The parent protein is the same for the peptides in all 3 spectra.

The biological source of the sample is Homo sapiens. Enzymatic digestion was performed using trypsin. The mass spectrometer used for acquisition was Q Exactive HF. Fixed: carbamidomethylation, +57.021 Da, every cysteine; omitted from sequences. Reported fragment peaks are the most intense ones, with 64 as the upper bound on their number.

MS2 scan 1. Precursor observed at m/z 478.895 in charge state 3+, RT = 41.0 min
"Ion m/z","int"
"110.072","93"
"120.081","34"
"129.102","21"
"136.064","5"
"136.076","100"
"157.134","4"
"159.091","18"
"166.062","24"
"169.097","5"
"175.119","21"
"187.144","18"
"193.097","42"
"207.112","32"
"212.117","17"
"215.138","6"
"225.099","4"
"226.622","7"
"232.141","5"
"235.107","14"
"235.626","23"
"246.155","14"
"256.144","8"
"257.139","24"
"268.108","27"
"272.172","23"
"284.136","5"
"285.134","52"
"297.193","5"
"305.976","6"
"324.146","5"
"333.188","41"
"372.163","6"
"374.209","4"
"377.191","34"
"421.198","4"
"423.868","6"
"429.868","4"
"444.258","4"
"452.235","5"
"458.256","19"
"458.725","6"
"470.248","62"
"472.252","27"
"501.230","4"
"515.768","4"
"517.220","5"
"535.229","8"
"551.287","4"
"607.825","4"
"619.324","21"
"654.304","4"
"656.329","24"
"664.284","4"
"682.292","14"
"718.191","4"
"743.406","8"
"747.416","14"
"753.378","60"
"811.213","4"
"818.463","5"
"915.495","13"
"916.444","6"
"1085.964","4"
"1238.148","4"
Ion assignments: {"110.072": "Imm-H", "120.081": "Imm-F", "136.076": "Imm-Y", "159.091": "Imm-W", "175.119": "y1", "207.112": "int(SF-CO)", "225.099": "int(HS)", "226.622": "y4-H2O 2+", "232.141": "y2", "235.107": "int(SF)", "235.626": "y4 2+", "257.139": "a2", "285.134": "b2", "324.146": "int(WH)", "333.188": "y3", "372.163": "b3", "377.191": "y6 2+", "421.198": "int(PWH)", "452.235": "y4-H2O", "458.725": "y7 2+", "470.248": "y4", "501.230": "b4-H2O", "535.229": "int(HSFY)", "654.304": "a5", "656.329": "y5", "664.284": "b5-H2O", "682.292": "b5", "753.378": "y6", "916.444": "y7"}
Putative peptide: FHSFYPWHTGR [firm]

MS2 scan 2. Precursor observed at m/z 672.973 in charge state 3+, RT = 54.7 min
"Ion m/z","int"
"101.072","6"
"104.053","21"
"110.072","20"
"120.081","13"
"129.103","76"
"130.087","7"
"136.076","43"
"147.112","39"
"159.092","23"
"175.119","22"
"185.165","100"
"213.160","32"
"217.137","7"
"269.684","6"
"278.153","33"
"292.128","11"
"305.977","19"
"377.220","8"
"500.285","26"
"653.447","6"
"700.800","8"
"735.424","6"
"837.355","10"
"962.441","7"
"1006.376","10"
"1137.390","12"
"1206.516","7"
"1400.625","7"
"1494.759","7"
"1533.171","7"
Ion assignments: {"101.072": "Imm-Q", "104.053": "Imm-M", "110.072": "Imm-H", "129.103": "y1-H2O", "130.087": "y1-NH3", "136.076": "Imm-Y", "147.112": "y1", "159.092": "Imm-W", "185.165": "a2", "213.160": "b2", "278.153": "y2", "292.128": "int(YQ)", "377.220": "y3", "700.800": "y11 2+", "837.355": "y13 2+", "962.441": "y7", "1206.516": "y9"}
Putative peptide: VLMSWGHDEYMYQVMK [firm]

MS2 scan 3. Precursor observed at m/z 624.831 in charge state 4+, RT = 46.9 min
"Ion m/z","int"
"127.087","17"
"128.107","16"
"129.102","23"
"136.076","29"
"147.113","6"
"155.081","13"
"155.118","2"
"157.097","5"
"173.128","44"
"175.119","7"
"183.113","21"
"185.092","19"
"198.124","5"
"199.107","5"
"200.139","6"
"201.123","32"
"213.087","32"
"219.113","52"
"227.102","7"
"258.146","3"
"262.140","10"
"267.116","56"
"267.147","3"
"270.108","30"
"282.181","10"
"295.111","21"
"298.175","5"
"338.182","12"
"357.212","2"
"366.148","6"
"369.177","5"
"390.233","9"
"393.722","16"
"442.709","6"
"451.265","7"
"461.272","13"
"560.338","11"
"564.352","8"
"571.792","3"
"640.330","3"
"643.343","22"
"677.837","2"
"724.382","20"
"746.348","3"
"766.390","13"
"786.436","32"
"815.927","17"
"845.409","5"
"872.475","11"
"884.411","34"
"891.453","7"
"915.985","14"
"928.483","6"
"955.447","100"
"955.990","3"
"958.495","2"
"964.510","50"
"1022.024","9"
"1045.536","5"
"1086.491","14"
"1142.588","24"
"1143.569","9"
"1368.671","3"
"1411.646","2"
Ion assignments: {"129.102": "y1-H2O", "136.076": "Imm-Y", "147.113": "y1", "173.128": "a2", "183.113": "b2-H2O", "201.123": "b2", "258.146": "int(TVG)", "262.140": "y2", "270.108": "int(GPD)", "282.181": "b3-H2O", "298.175": "int(PSL)", "357.212": "b4", "369.177": "int(VGPD)", "390.233": "y3", "393.722": "y7 2+", "461.272": "y4", "560.338": "y5", "640.330": "int(PEVAKD)", "643.343": "y17 3+", "766.390": "y13 2+", "786.436": "y7", "815.927": "y14 2+", "872.475": "y15 2+", "915.985": "y16 2+", "955.990": "y17-NH3 2+", "964.510": "y17 2+", "1022.024": "y18 2+"}
Putative peptide: VTVGPDPSLVYRPDVDPEVAKDK [firm]

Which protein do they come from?
Inositol oxygenase (MIOX, Q9UGB7).

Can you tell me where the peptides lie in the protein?
VTVGPDPSLVYRPDVDPEVAKDK (3-25), VLMSWGHDEYMYQVMK (188-203), FHSFYPWHTGR (219-229).

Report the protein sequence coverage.
50 of 285 residues; coverage 18%.